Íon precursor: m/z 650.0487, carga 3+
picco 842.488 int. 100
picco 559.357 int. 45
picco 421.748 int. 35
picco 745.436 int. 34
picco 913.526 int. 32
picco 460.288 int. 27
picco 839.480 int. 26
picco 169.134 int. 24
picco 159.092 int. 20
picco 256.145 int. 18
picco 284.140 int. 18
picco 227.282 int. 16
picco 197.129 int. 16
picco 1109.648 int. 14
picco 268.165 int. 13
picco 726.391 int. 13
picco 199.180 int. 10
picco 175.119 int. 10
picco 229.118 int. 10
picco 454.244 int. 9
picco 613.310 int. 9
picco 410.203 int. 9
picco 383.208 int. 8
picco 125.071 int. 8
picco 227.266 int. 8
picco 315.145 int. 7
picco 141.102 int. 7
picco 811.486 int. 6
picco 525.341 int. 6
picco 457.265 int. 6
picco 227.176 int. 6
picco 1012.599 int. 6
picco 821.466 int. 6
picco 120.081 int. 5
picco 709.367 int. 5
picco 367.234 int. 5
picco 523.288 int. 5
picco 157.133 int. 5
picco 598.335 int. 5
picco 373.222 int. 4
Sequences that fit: {"LLWQGAGLPVAPWVALTR": "90%"}
Explained intensity: 86% | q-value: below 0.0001 | Measured neutral mass: 1947.124 Da
Identified fragments: immonium W at 159.092, internal PV-CO at 169.134, y1 at 175.119, internal PV at 197.129, a2 at 199.180, b2 at 227.176, internal PW-CO at 256.145, internal GLP at 268.165, internal PW at 284.140, internal WQ at 315.145, internal GLPV at 367.234, y6++ at 373.222, internal PWV at 383.208, y7++ at 421.748, internal VAPW at 454.244, y8++ at 457.265, y4 at 460.288, y5 at 559.357, b5 at 598.335, b7-NH3 at 709.367, b7 at 726.391, y6 at 745.436, a8 at 811.486, b8-H2O at 821.466, b8 at 839.480, y7 at 842.488, y8 at 913.526, y9 at 1012.599, y10 at 1109.648

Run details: Digestion: trypsin. Precursors were fragmented using HCD.